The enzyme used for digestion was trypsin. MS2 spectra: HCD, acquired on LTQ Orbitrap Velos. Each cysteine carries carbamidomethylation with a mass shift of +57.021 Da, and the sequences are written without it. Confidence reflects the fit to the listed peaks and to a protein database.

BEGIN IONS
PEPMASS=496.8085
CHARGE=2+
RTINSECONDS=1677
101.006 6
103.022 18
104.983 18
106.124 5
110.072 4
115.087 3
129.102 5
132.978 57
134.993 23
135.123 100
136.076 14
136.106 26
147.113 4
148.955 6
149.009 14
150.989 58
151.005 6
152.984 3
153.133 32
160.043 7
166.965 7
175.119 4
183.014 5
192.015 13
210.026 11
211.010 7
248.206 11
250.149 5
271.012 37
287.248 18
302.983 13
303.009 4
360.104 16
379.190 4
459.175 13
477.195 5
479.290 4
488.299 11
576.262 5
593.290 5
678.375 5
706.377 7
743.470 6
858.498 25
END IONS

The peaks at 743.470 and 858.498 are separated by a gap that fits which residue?
The step is 115.028; aspartate (D) has residue mass 115.027 and matches it.

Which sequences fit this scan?
K(+6.02)DEDVLK(+6.02)K(+6.02) (0.99)

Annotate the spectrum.
135.123 y1-H2O; 136.106 y1-NH3; 153.133 y1; 250.149 b2; 287.248 y2; 360.104 internal-DED; 379.190 b3; 459.175 internal-DEDV; 477.195 b4-NH3; 488.299 prec-NH3++; 576.262 b5-NH3; 593.290 b5; 678.375 a6; 706.377 b6; 743.470 y6; 858.498 y7